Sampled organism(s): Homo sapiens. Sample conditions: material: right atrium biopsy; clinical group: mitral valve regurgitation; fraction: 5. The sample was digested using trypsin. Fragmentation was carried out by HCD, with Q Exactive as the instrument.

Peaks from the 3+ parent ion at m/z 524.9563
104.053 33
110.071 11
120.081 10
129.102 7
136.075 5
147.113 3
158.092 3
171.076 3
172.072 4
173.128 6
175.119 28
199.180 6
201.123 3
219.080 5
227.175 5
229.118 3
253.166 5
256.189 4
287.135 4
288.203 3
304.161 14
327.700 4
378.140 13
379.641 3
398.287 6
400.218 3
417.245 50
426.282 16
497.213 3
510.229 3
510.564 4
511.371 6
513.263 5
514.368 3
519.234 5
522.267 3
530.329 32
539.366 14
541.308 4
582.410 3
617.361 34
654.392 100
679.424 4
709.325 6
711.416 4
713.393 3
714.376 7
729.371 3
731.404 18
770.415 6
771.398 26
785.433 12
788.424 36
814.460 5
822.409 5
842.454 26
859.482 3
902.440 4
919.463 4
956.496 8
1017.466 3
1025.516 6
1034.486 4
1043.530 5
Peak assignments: 175.119 (y1), 304.161 (y2), 417.245 (y3), 530.329 (y4), 617.361 (y5), 731.404 (y6), 788.424 (y7), 919.463 (y8), 1034.486 (y9), 426.282 (b4), 539.366 (b5), 654.392 (b6), 327.700 (b6 2+), 785.433 (b7), 842.454 (b8), 956.496 (b9), 1043.530 (b10), 522.267 (b10 2+), 158.092 (y1-NH3), 287.135 (y2-NH3), 400.218 (y3-NH3), 713.393 (y6-H2O), 714.376 (y6-NH3), 770.415 (y7-H2O), 771.398 (y7-NH3), 902.440 (y8-NH3), 1017.466 (y9-NH3), 253.166 (b2-NH3), 1025.516 (b10-H2O), 513.263 (b10-H2O 2+), 398.287 (a4), 511.371 (a5), 814.460 (a8), 172.072 (int(GN)), 173.128 (int(SL-CO)), 199.180 (int(LI-CO)), 201.123 (int(SL)), 227.175 (int(LI)), 229.118 (int(ID)), 104.053 (immonium M)
Peptide candidates: {"IRGVIDMGNSLIER": "99%"}
Elemental formula: C66H117N21O21S | Calculated monoisotopic mass: 1571.8454 Da | Precursor mass error: +1.1 ppm | Bonds covered: 10 of 13 | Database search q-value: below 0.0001 | Taxon: Homo sapiens